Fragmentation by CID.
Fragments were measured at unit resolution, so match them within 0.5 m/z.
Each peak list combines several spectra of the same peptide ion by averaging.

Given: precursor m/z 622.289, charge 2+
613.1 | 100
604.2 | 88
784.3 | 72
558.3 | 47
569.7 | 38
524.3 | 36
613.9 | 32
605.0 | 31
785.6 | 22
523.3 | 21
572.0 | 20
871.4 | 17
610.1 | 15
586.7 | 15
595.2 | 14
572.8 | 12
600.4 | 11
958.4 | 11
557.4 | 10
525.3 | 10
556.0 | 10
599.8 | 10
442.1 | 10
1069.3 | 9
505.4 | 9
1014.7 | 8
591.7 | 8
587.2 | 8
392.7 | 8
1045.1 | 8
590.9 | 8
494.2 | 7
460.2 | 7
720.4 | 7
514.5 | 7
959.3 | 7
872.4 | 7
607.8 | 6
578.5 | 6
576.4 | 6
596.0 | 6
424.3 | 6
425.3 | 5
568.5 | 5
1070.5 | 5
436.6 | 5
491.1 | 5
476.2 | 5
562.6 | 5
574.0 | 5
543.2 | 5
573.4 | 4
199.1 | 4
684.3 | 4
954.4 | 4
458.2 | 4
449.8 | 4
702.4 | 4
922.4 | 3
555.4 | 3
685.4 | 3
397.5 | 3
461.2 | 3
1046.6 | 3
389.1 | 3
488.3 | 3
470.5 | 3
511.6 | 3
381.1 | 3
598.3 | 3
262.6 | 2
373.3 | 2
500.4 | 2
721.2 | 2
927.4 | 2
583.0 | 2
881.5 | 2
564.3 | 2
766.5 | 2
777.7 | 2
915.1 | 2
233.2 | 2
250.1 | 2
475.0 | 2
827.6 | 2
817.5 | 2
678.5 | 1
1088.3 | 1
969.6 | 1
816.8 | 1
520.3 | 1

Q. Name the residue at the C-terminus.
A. The residue is arginine (R).

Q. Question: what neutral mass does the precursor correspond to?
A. By the relation M = (m/z − 1.00728) × 2, M is 1242.563 Da.

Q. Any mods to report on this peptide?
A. Nope.

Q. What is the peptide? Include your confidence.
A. TPSSSPYPHDR
Est. probability: 0.99
Other contenders: none in contention

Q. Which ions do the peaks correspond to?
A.
524.3 y4
784.3 y6
871.4 y7
958.4 y8
523.3 y9^2
572.0 y10^2
199.1 b2
373.3 b4
460.2 b5
557.4 b6
720.4 b7
817.5 b8
954.4 b9
1069.3 b10
442.1 b5-H2O
702.4 b7-H2O
613.1 precursor-H2O^2
525.3 y4 13C
872.4 y7 13C
959.3 y8 13C
1070.5 b10 13C

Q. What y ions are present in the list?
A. y4, y6, y7, y8, y9 and y10.

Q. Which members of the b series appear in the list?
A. b2, b4, b5, b6, b7, b8, b9 and b10.

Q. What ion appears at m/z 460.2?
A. m/z 460.2 = b5; the first 5 residues (TPSSS), charge 1+.